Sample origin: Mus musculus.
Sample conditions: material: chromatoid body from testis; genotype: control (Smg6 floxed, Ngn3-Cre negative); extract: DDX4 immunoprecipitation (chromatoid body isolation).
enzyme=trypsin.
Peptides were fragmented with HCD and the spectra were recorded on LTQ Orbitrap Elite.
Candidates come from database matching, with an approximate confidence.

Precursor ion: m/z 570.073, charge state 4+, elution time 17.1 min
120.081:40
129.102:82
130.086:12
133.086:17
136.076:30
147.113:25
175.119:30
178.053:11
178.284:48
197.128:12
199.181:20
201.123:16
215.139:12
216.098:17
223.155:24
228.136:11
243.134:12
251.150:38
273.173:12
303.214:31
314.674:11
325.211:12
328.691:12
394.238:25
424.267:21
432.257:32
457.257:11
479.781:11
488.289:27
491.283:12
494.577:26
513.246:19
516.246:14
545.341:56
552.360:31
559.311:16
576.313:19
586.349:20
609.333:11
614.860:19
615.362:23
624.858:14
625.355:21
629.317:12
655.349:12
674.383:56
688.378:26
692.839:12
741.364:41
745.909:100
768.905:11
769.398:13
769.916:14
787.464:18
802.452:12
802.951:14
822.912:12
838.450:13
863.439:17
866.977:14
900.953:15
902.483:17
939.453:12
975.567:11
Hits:
#1 RAPVKPPTQPVGFDLEIEKR (99%)
Mods: none
Elemental formula: C103H169N29O29
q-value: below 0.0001
Precursor neutral mass: 2276.263 Da
Residues the ladder does not order: R1-V4, P7-Q9, P10-V11
Fragment assignments: 120.081 -> imm. F | 175.119 -> y1 | 197.128 -> int(PV) | 215.139 -> int(LE-CO) | 243.134 -> int(LE) | 273.173 -> y4²⁺ | 303.214 -> y2 | 325.211 -> b6²⁺ | 328.691 -> y5-H2O²⁺ | 394.238 -> y6²⁺ | 424.267 -> b4 | 432.257 -> y3 | 479.781 -> b9-NH3²⁺ | 488.289 -> b9²⁺ | 516.246 -> int(PVGFD) | 545.341 -> y4 | 552.360 -> b5 | 586.349 -> b11²⁺ | 614.860 -> b12²⁺ | 615.362 -> b12²⁺+i | 674.383 -> y5 | 745.909 -> b14²⁺ | 787.464 -> y6 | 802.452 -> b15²⁺ | 802.951 -> b15²⁺+i | 866.977 -> b16²⁺ | 902.483 -> y7 | 975.567 -> b9